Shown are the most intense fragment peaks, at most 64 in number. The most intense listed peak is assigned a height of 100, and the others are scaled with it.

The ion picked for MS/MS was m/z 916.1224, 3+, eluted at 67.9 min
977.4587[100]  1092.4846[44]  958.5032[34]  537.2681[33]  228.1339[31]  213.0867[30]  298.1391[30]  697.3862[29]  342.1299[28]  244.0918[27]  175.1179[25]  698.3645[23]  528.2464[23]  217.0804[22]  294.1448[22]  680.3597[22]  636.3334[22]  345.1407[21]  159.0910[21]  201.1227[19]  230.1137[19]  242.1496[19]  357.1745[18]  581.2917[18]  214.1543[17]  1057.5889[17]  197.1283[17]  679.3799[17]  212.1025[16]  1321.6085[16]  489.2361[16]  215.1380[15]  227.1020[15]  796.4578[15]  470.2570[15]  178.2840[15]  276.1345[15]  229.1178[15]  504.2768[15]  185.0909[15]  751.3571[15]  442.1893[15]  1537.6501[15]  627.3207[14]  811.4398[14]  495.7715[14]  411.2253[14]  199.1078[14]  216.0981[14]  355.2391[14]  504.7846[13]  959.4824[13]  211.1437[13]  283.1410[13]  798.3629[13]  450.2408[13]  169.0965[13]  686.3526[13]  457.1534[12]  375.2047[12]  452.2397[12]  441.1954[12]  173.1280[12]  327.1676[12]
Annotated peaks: y4 450.24, y5 537.27, y6 636.33, y7 751.36, y9 977.46, y9++ 489.24, y10 1092.48, y12 1321.61, y14 1537.65, b2 242.15, b3 355.24, b4 470.26, b6 697.39, b7 796.46, b5-NH3 581.29, b6-H2O 679.38, b6-NH3 680.36, a2 214.15, internal DPE 342.13, internal TQD 345.14, internal IDQ 357.17, internal PEDV 441.20, internal TQDP 442.19, internal DPED 457.15
Best match: QLIDQVVQTALSETQDPEDVSCTVK (near certain, 99%)
Precursor error: +2.7 ppm
Share of listed intensity explained: 44%
Bonds covered: 13 of 24

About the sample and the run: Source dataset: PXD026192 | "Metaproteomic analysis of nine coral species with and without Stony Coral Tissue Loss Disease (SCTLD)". Conditions of this sample: organism: Meandrina meandrites; material: coral nubbin (tissue with skeleton). Proteins were cut into peptides with trypsin. These spectra were measured on Orbitrap Fusion Lumos.